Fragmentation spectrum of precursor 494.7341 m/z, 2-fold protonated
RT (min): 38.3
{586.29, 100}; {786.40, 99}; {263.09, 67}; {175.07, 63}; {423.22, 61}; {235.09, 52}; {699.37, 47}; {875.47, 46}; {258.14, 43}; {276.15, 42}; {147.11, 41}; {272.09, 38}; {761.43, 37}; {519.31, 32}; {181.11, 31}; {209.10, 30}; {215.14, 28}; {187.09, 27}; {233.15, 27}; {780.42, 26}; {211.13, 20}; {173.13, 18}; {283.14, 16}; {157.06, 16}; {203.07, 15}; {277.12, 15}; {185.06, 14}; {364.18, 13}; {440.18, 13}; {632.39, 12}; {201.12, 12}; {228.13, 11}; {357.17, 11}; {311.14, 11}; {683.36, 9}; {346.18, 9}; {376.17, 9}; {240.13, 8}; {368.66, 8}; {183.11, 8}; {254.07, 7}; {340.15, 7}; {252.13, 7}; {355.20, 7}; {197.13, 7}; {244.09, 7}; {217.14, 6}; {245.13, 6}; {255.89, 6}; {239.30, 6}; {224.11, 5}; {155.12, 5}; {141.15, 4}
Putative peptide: DSSLYFEK [99%]
Modified residues: none; Molecular formula: C45H65N9O16; Calculated mass: 987.4549 Da; Precursor mass error: -1.3 ppm; Explained intensity: 54%; Bonds covered: 6 of 7; Observed mass: 987.454 Da; Stretches of unproven order: D1-S2
Peak labels:
147.11  y(1)
276.15  y(2)
423.22  y(3)
586.29  y(4)
699.37  y(5)
786.40  y(6)
203.07  b(2)
258.14  y(2)-H2O
185.06  b(2)-H2O
272.09  b(3)-H2O
175.07  a(2)
173.13  int SL-CO
183.11  int SL-H2O
201.12  int SL
277.12  int FE
283.14  int YF-CO
311.14  int YF
346.18  int SLY-H2O
364.18  int SLY
440.18  int YFE

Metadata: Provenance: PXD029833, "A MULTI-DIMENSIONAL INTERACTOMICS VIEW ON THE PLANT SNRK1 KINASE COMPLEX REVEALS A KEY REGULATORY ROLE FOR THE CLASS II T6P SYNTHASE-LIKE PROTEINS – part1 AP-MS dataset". organism=Arabidopsis thaliana. Proteolysis: trypsin.